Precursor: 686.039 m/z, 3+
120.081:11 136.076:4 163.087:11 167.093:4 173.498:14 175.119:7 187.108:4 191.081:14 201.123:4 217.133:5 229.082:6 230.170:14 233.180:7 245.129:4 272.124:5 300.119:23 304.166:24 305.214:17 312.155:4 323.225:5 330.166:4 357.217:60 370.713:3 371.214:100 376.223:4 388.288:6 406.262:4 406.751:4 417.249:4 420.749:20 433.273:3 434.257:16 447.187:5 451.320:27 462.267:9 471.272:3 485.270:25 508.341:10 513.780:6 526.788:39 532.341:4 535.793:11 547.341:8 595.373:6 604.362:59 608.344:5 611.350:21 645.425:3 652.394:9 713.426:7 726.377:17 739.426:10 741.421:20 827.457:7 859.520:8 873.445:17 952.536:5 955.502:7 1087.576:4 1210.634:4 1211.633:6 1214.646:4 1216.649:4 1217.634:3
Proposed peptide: (tmtpro)-ELGHVETIFDC(cam)K(tmtpro)
Probability correct: 0.99
Calculated mass: 2055.0956 Da
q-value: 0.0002
Identified fragments: 451.320 y1+; 611.350 y2+; 726.377 y3+; 873.445 y4+; 1087.576 y6+; 434.257 b1+; 547.341 b2+; 604.362 b3+; 741.421 b4+; 371.214 b4++; 420.749 b5++; 485.270 b6++; 535.793 b7++; 526.788 b7-H2O++; 406.262 a1+; 713.426 a4+; 312.155 internal-VET-H2O; 330.166 internal-VET; 120.081 F immonium; 305.214 whole tag

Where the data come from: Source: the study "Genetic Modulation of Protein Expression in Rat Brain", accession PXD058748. Derived from Rattus norvegicus. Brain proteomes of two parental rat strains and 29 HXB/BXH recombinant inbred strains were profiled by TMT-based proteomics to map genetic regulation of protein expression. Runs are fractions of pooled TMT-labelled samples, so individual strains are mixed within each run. Conditions of this sample: material: whole brain. Peptides were produced with trypsin as the protease. Data were collected with HCD fragmentation on Orbitrap Fusion.